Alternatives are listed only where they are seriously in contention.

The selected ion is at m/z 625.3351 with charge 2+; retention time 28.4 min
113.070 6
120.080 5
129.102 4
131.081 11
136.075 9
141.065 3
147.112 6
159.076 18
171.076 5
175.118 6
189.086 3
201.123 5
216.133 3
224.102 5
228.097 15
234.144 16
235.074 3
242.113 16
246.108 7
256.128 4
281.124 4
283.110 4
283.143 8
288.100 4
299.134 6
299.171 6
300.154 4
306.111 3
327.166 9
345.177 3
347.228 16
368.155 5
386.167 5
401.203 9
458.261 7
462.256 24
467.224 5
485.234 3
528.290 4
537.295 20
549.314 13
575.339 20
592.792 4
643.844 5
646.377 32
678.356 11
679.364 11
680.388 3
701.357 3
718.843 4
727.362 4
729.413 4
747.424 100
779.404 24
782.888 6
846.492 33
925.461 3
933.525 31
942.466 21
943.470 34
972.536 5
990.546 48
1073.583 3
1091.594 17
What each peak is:
129.102: y1-H2O
131.081: a2
141.065: b2-H2O
147.112: y1
159.076: b2
171.076: internal ST-H2O
189.086: internal ST
201.123: internal VT
216.133: y2-H2O
228.097: internal STG-H2O
234.144: y2
242.113: b3-H2O
246.108: internal STG
299.134: b4-H2O
300.154: internal AID
345.177: internal TGSV
347.228: y3
386.167: b5-H2O
401.203: internal TAID
458.261: y9-H2O^2+
462.256: y4
485.234: b6-H2O
537.295: y11-H2O^2+
575.339: y5
646.377: y6
729.413: y7-H2O
747.424: y7
846.492: y8
933.525: y9
972.536: y10-H2O
990.546: y10
1073.583: y11-H2O
1091.594: y11
Top hit: ASTGSVTAIDLSK (confident)
Matched intensity: 68%
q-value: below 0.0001
Protein match: PKD domain containing protein (Fjoh_0604, A5FMD4)
Location: 798-810
Organism: Flavobacterium johnsoniae
Measured neutral mass: 1248.656 Da
Stretches of unproven order: A1-S2
Probable second peptide in the scan: ASM[Oxidation]YTEGFAVR (2+, m/z 624.29): y1 175.118, b3 306.111, y5 549.314, y6 678.356, y7 779.404, y8 942.466

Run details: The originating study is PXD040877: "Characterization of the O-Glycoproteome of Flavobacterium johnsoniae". Sample source (organism): Flavobacterium johnsoniae UW101. The sample: strain: UW101; extract: SDS-PAGE gel bands, trypsin digest. Protease: trypsin. Instrument for these spectra: Orbitrap Fusion Lumos.